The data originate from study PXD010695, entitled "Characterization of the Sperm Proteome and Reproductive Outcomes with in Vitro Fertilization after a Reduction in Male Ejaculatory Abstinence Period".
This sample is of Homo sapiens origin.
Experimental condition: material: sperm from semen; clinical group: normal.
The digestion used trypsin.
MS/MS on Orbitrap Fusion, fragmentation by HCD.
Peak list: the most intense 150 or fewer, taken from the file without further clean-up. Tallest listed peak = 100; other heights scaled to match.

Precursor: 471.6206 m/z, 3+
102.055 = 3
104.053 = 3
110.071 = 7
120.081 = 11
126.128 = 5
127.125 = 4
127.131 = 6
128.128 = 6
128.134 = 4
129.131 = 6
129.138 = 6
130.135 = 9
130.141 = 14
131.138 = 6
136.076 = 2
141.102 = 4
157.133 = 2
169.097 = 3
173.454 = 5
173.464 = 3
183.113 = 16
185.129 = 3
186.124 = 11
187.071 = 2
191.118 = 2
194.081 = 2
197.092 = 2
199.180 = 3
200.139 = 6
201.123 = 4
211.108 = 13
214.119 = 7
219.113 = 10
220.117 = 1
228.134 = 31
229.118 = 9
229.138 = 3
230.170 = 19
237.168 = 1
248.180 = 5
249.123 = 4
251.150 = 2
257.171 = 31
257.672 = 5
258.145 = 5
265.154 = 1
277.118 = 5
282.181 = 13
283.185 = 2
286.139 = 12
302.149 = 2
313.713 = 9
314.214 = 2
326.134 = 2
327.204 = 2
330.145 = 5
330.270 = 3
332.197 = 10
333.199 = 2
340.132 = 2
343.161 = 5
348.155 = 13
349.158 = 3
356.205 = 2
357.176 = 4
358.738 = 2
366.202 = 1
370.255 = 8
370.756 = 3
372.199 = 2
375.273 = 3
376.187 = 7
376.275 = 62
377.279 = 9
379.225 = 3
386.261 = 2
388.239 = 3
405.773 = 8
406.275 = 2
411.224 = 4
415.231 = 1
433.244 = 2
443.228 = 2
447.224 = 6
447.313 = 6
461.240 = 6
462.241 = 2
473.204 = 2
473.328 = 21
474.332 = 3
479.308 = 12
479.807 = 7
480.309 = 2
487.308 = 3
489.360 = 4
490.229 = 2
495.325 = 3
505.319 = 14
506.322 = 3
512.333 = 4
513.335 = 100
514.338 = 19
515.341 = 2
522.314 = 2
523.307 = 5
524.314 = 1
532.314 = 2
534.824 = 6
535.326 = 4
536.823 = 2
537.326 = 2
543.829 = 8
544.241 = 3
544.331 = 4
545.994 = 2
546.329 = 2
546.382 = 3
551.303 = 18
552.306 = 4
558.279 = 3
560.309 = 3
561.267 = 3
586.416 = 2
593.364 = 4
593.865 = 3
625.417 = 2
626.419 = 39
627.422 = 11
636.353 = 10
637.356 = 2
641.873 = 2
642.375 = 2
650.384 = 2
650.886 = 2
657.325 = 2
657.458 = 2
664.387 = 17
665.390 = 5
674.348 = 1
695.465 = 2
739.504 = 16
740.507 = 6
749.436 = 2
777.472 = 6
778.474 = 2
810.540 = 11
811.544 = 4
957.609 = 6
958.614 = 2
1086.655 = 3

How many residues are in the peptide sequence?
10 residues.

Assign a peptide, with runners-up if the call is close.
LNVEFALIHK(+229.16) (99%)

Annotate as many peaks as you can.
imm(E) (102.055), imm(H) (110.071), imm(F) (120.081), reporter ion (126.128), reporter ion (127.125), reporter ion (127.131), reporter ion (128.128), reporter ion (128.134), reporter ion (129.131), reporter ion (129.138), reporter ion (130.135), reporter ion (130.141), reporter ion (131.138), int(AL-CO) (157.133), int(AL) (185.129), int(NV-CO) (186.124), int(FA-CO) (191.118), a2 (200.139), int(VE-CO) (201.123), b2-NH3 (211.108), int(NV) (214.119), int(FA) (219.113), int(FA) iso1 (220.117), b2 (228.134), int(VE) (229.118), b2 iso1 (229.138), tag ion (230.170), int(EF-CO) (249.123), int(IH) (251.150), y2^2+ (257.171), y2^2+ iso1 (257.672), int(EF) (277.118), y3^2+ (313.713), y3^2+ iso1 (314.214), b3 (327.204), int(EFA-H2O) (330.145), int(FAL) (332.197), int(FAL) iso1 (333.199), int(NVE) (343.161), int(EFA) (348.155), int(EFA) iso1 (349.158), y4^2+ (370.255), y4^2+ iso1 (370.756), int(VEF) (376.187), y1 (376.275), y1 iso1 (377.279), y5^2+ (405.773), y5^2+ iso1 (406.275), int(VEFA) (447.224), int(EFAL) (461.240), int(EFAL) iso1 (462.241), y6^2+ (479.308), y6^2+ iso1 (479.807), y6^2+ iso2 (480.309), int(NVEF) (490.229), y2-H2O (495.325), y2 (513.335), y2 iso1 (514.338), y2 iso2 (515.341), y7-H2O^2+ (534.824), y7-H2O^2+ iso1 (535.326), y7^2+ (543.829), y7^2+ iso1 (544.331), y8^2+ (593.364), y8^2+ iso1 (593.865), y3 (626.419), y3 iso1 (627.422), y9-NH3^2+ (641.873), y9-NH3^2+ iso1 (642.375), y9^2+ (650.384), y9^2+ iso1 (650.886), b6-NH3 (657.325), b6 (674.348), y4 (739.504), y4 iso1 (740.507), y5 (810.540), y5 iso1 (811.544), y6 (957.609), y6 iso1 (958.614), y7 (1086.655)

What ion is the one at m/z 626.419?
That peak, m/z 626.419, is y3: the last 3 residues (IHK), charge 1+.